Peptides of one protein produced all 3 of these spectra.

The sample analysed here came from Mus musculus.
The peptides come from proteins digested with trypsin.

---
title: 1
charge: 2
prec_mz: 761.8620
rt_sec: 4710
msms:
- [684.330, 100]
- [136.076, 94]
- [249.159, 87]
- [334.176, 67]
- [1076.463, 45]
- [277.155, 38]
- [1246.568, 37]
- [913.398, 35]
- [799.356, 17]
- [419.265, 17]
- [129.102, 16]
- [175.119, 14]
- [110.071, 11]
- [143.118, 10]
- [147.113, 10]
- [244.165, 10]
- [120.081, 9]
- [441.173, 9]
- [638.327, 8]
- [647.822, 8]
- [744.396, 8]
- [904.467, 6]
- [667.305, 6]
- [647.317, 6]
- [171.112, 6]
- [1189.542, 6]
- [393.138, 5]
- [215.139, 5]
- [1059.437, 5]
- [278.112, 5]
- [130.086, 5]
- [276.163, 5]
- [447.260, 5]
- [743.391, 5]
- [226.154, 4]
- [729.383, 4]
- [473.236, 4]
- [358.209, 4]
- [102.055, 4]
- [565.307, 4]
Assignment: YLGLYNDPNS[Formyl]NPK (strong)
Annotation: y1 = 147.113, y2 = 244.165, y3 = 358.209, y4 = 473.236, y6 = 684.330, y7 = 799.356, y8 = 913.398, y9 = 1076.463, y10 = 1189.542, y11 = 1246.568, b2 = 277.155, b3 = 334.176, b4 = 447.260, y1-H2O = 129.102, y1-NH3 = 130.086, y2-H2O = 226.154, y6-NH3 = 667.305, y9-NH3 = 1059.437, a2 = 249.159, a4 = 419.265, int. LG-CO = 143.118, int. LG = 171.112, int. YN = 278.112, int. YND = 393.138, int. NDPN = 441.173, immonium Y = 136.076

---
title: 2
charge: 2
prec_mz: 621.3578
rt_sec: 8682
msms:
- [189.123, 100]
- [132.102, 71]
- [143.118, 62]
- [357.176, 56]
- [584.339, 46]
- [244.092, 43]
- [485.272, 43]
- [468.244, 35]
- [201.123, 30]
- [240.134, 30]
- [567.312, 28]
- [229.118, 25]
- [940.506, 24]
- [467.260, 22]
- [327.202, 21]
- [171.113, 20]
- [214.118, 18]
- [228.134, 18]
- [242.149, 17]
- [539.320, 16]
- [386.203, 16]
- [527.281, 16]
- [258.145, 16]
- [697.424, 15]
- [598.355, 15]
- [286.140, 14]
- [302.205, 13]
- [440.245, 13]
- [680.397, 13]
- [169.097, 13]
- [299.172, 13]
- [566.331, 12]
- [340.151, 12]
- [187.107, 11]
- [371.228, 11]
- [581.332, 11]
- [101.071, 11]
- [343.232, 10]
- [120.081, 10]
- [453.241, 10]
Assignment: VSALNVLQDLGL (very strong)
Annotation: y1 = 132.102, y2 = 189.123, y3 = 302.205, b2 = 187.107, b3 = 258.145, b4 = 371.228, b5 = 485.272, b6 = 584.339, b7 = 697.424, b9 = 940.506, y2-H2O = 171.113, y5-H2O = 527.281, b2-H2O = 169.097, b3-H2O = 240.134, b5-H2O = 467.260, b5-NH3 = 468.244, b6-H2O = 566.331, b6-NH3 = 567.312, b7-NH3 = 680.397, a4 = 343.232, int. DL-CO = 201.123, int. NV = 214.118, int. LN = 228.134, int. DL = 229.118, int. LQ = 242.149, int. QD = 244.092, int. DLG = 286.140, int. ALN = 299.172, int. LNV = 327.202, int. LQD = 357.176, int. SALN = 386.203, immonium Q = 101.071

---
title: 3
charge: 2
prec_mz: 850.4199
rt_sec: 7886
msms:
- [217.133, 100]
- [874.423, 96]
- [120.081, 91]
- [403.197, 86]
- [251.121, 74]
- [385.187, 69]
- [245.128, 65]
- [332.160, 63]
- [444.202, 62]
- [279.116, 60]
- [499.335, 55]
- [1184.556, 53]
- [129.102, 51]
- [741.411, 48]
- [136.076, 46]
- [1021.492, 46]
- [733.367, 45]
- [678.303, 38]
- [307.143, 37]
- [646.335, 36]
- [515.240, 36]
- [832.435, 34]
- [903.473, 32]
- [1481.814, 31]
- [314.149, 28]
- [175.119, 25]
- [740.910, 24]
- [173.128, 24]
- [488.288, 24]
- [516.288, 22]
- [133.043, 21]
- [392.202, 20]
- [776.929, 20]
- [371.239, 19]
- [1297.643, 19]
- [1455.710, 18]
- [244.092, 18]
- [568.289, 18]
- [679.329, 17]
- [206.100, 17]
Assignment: PFSAIYFPVYAHC[Carbamidomethyl]K (very strong)
Annotation: y2 = 307.143, y3 = 444.202, y4 = 515.240, y5 = 678.303, y7 = 874.423, y8 = 1021.492, y9 = 1184.556, y10 = 1297.643, y12 = 1455.710, b2 = 245.128, b3 = 332.160, b4 = 403.197, y1-H2O = 129.102, b3-H2O = 314.149, b4-H2O = 385.187, a2 = 217.133, int. PVYAH = 568.289, immonium F = 120.081, immonium C(cam) = 133.043, immonium Y = 136.076

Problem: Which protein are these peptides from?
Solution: Electrogenic aspartate/glutamate antiporter SLC25A12, mitochondrial (Slc25a12, Q8BH59).

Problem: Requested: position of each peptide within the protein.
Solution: YLGLYNDPNSNPK (43-55), VSALNVLQDLGL (466-477), PFSAIYFPVYAHCK (493-506).

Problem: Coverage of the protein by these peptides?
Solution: 6% of the sequence (39 out of 677 residues).